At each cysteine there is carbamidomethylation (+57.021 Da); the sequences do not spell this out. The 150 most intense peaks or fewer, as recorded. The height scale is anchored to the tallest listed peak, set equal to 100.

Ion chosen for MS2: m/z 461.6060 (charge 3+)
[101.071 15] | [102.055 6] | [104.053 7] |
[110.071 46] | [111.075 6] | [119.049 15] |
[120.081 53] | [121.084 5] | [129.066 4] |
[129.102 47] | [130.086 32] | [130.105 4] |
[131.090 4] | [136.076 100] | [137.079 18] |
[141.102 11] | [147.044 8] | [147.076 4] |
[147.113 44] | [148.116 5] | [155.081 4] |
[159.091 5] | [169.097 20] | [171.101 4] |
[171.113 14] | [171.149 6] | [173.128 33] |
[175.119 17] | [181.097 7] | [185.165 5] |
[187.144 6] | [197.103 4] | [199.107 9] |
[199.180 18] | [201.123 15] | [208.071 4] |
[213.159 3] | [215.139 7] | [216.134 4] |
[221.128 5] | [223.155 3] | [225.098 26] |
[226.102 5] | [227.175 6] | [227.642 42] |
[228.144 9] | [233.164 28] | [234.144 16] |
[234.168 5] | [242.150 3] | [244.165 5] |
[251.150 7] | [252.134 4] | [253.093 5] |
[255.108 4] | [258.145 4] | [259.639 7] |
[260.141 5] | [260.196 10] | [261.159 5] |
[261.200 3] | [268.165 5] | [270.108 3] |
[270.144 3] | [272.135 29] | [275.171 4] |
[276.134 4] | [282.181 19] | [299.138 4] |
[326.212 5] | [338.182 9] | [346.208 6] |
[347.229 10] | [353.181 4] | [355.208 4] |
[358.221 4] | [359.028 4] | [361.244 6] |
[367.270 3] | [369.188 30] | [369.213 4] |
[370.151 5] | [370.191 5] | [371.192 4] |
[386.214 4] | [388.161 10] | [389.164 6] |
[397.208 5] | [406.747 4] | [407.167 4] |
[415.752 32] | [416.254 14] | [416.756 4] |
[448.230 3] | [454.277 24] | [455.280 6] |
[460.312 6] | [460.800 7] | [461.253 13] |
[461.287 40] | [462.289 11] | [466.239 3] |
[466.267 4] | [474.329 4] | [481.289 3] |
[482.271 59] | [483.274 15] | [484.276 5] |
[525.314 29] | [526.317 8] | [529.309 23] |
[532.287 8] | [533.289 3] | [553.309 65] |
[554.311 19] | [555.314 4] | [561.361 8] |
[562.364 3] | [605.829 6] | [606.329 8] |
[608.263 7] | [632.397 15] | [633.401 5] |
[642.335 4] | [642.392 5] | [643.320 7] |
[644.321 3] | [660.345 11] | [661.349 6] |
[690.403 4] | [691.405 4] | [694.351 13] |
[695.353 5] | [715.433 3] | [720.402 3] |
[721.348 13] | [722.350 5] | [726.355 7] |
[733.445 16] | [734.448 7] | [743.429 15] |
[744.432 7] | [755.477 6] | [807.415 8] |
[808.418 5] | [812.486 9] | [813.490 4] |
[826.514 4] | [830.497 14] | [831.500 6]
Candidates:
  RDPIAPTATLLSK, probability 0.99
Error: +2.4 ppm | Share of listed intensity explained: 39% | Bond coverage: 10 of 12 | Protein: Nascent polypeptide-associated complex subunit alpha, muscle-specific form (NACA, E9PAV3) | Residues: 1524-1536 | Species: Homo sapiens | Order taken from the database: R1-D2, T9-L10
Ions assigned: y1-H2O 129.102, y1-NH3 130.086, y1-H2O iso1 130.105, y1-NH3 iso1 131.090, y1 147.113, y1 iso1 148.116, y2-H2O 216.134, y2 234.144, internal APT-H2O 252.134, b2-NH3 255.108, internal APT 270.144, b2 272.135, internal PIA 282.181, y3 347.229, y7-H2O++ 358.221, b3 369.188, b3 iso1 370.191, internal PTAT 371.192, internal DPIA 397.208, y8-H2O++ 406.747, y8++ 415.752, y8++ iso1 416.254, y8++ iso2 416.756, a4 454.277, a4 iso1 455.280, b4 482.271, b4 iso1 483.274, internal PTATL 484.276, a5 525.314, a5 iso1 526.317, b5 553.309, b5 iso1 554.311, b5 iso2 555.314, y5 561.361, y5 iso1 562.364, y6 632.397, y6 iso1 633.401, y7-H2O 715.433, y7 733.445, y7 iso1 734.448, y8-H2O 812.486, y8-H2O iso1 813.490, y8 830.497, y8 iso1 831.500

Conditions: The biological source of the sample is Homo sapiens. Conditions of this sample: method: strong cation exchange fractionation; extract: strong cation exchange peptide fraction; fraction: SCX fraction X. Enzyme: trypsin. Peptides were fragmented with HCD.